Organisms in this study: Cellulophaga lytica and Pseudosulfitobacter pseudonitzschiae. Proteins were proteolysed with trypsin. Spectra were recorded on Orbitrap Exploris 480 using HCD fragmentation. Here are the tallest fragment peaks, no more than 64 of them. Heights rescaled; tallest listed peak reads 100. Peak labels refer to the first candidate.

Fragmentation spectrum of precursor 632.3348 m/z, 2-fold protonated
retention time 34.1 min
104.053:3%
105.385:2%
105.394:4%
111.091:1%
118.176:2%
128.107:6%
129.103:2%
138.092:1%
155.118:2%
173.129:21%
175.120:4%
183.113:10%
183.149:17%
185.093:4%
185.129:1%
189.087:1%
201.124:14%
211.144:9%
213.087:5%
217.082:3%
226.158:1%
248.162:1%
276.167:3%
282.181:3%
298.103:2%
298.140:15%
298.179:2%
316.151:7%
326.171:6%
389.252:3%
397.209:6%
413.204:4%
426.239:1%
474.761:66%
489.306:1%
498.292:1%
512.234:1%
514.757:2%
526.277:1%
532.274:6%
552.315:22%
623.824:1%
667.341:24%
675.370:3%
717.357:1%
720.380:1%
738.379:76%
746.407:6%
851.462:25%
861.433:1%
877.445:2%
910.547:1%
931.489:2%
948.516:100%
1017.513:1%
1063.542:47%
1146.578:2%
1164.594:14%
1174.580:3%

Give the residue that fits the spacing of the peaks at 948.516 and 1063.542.
Gap 115.026: aspartate (D), residue mass 115.027.

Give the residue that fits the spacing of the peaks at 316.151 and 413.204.
The step is 97.053; proline (P) has residue mass 97.053 and matches it.

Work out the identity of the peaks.
175.120: y1 +R | 276.167: y2 +T | 389.252: y3 +L | 552.315: y4 +Y | 667.341: y5 +D | 738.379: y6 +A | 851.462: y7 +I | 426.239: y7^2 | 948.516: y8 +P | 474.761: y8^2 | 1063.542: y9 +D | 532.274: y9^2 | 1164.594: y10 +T | 201.124: b2 +VT | 316.151: b3 +D | 413.204: b4 +P | 931.489: y8-NH3 | 1146.578: y10-H2O | 183.113: b2-H2O | 298.140: b3-H2O | 173.129: a2 | 623.824: parent-NH3^2 | 183.149: internal-PI-CO | 185.093: internal-DP-CO | 185.129: internal-IA | 189.087: internal-TD-CO | 211.144: internal-PI | 213.087: internal-DP | 217.082: internal-TD | 282.181: internal-PIA | 326.171: internal-DPI | 397.209: internal-DPIA

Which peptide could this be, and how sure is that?
VTDPIADYLTR, probability 99%

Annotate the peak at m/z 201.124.
m/z 201.124 represents b2, namely the first 2 residues (VT), charge 1+.